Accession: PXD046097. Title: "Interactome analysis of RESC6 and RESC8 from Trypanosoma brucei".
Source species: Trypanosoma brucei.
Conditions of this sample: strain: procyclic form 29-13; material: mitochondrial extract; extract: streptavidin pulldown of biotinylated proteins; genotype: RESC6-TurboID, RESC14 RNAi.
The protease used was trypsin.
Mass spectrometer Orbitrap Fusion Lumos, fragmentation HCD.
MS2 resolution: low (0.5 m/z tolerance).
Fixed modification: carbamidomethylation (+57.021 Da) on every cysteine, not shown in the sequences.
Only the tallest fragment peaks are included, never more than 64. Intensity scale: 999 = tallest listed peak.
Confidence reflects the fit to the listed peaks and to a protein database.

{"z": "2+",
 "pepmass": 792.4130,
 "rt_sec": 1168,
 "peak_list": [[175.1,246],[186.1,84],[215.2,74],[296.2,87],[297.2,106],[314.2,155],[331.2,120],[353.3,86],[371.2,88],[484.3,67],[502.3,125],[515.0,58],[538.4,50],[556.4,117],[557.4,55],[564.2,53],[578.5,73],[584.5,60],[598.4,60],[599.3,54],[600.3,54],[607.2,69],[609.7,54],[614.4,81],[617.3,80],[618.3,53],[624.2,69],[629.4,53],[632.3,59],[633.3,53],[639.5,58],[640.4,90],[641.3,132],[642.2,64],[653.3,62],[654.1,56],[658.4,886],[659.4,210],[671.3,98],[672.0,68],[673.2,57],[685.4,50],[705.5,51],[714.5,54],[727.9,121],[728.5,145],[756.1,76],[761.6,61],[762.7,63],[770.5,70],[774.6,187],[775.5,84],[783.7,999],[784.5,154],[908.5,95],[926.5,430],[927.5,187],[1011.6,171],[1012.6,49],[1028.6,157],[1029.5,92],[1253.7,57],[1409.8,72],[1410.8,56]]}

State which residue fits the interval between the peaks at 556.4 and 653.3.
The interval measures 96.9 and matches proline (P), residue mass 97.1.

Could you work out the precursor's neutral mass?
Mass (neutral) 1582.811 Da, computed as (m/z − 1.00728) × 2.

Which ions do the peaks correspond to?
175.1 -> y1 +R | 331.2 -> y2 +R | 658.4 -> y5 +PTE | 1028.6 -> y9 | 671.3 -> y12++ +QGK | 727.9 -> y13++ +I | 371.2 -> b3 +EIQ | 556.4 -> b5 +GK | 653.3 -> b6 +P | 926.5 -> b9 +TGD | 1253.7 -> b12 +PTE | 1409.8 -> b13 +R | 314.2 -> y2-NH3 | 640.4 -> y5-H2O | 641.3 -> y5-NH3 | 1011.6 -> y9-NH3 | 598.4 -> y11-H2O++ | 353.3 -> b3-H2O | 538.4 -> b5-H2O | 908.5 -> b9-H2O | 215.2 -> a2 | 783.7 -> parent-H2O++ | 557.4 -> b5 13C | 642.2 -> y5-NH3 13C | 659.4 -> y5 13C | 927.5 -> b9 13C | 1012.6 -> y9-NH3 13C | 1029.5 -> y9 13C | 1410.8 -> b13 13C

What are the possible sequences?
{"EIQGKPTGDPTERR": 0.99}

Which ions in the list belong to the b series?
b3, b5, b6, b9, b12 and b13.

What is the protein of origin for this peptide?
NADH dehydrogenase [ubiquinone] 1 alpha subcomplex assembly factor 3 (Tb11.01.1500, Q383V4), residues 489 to 502.

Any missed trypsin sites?
The enzyme failed to cut after R13, giving a count of 1.

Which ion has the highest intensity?
The signal at m/z 783.7 is annotated parent-H2O++: the whole peptide after loss of water.